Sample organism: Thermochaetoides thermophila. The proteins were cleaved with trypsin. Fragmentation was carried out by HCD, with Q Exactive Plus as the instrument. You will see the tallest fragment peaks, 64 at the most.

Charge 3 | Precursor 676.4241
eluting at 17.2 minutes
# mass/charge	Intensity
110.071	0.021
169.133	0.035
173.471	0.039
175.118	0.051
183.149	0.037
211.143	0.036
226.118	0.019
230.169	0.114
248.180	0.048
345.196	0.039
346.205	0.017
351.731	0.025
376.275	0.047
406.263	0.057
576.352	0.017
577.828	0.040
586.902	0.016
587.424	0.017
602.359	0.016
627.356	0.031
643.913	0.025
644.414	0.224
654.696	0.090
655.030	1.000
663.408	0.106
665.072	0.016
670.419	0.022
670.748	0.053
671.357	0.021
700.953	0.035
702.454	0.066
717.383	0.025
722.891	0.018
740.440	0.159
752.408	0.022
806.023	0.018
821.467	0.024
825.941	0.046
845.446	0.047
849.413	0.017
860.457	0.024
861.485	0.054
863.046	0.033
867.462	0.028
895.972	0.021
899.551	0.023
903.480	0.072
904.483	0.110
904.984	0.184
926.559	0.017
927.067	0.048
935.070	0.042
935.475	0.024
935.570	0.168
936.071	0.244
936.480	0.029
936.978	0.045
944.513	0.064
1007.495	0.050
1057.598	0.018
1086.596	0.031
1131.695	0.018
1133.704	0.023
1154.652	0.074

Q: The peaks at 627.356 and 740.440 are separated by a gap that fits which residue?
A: gap=113.084; residue=leucine or isoleucine (L/I); residue mass=113.084

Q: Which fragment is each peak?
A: 175.118 y1 | 230.169 intact tag | 351.731 b2++ | 586.902 b4++ | 587.424 b1 | 627.356 y5 | 644.414 b5++ | 663.408 y9++ | 670.419 precursor-H2O+++ | 670.748 precursor-NH3+++ | 700.953 b6++ | 702.454 b2 | 740.440 y6 | 806.023 b8++ | 863.046 b9++ | 927.067 b10++

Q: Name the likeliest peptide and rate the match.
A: (+229.16)-K(+229.16)DK(+229.16)IDLPLNQR
Confidence: secure
Competing matches: nothing close

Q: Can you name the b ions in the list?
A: b1, b2, b4, b5, b6, b8, b9 and b10.

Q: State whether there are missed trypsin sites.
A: Yes; the enzyme missed 2, after K1 and K3.